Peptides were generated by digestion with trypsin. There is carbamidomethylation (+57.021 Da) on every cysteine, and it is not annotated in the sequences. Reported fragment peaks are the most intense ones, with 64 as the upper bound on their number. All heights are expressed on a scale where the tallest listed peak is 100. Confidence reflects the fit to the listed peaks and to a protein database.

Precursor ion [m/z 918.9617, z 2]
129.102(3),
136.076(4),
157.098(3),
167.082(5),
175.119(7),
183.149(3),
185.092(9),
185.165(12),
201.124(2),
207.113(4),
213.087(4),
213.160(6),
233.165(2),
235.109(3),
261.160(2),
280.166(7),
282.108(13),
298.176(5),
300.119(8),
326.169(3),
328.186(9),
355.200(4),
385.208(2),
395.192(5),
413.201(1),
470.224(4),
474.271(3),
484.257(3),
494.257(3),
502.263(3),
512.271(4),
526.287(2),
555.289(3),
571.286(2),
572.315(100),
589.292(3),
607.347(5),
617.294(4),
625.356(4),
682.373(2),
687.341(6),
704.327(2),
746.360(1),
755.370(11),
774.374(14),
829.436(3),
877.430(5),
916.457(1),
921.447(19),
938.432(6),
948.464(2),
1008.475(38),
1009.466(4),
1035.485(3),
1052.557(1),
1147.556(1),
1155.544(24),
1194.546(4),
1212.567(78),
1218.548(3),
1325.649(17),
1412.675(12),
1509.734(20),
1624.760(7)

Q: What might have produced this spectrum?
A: LVDPSLGFSFSDPSNVR
Conf.: 0.99

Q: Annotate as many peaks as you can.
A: int PS-CO 157.10 | int PS-H2O 167.08 | y1 175.12 | int PS 185.09 | a2 185.17 | int SL 201.12 | int FS-CO 207.11 | int DP 213.09 | b2 213.16 | int FS 235.11 | int PSL-H2O 280.17 | int DPS-H2O 282.11 | int PSL 298.18 | int DPS 300.12 | b3 328.19 | int PSLG 355.20 | int DPSL 413.20 | b5-H2O 494.26 | int PSLGF 502.26 | b5 512.27 | y5-NH3 555.29 | y5 572.32 | b6-H2O 607.35 | b6 625.36 | b7 682.37 | y6 687.34 | y14-H2O^2 746.36 | y14^2 755.37 | y7 774.37 | y8 921.45 | y9 1008.48 | y10 1155.54 | y11-H2O 1194.55 | y11 1212.57 | y12 1325.65 | y13 1412.68 | y14 1509.73 | y15 1624.76

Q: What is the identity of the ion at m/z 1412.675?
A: The peak at m/z 1412.675 is assigned to y13, which represents the last 13 residues (SLGFSFSDPSNVR), charge 1+.

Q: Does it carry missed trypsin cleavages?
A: It has none.

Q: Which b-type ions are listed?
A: b2, b3, b5, b6 and b7.

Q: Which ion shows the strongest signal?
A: The signal at m/z 572.315 corresponds to y5, namely the last 5 residues (PSNVR), charge 1+.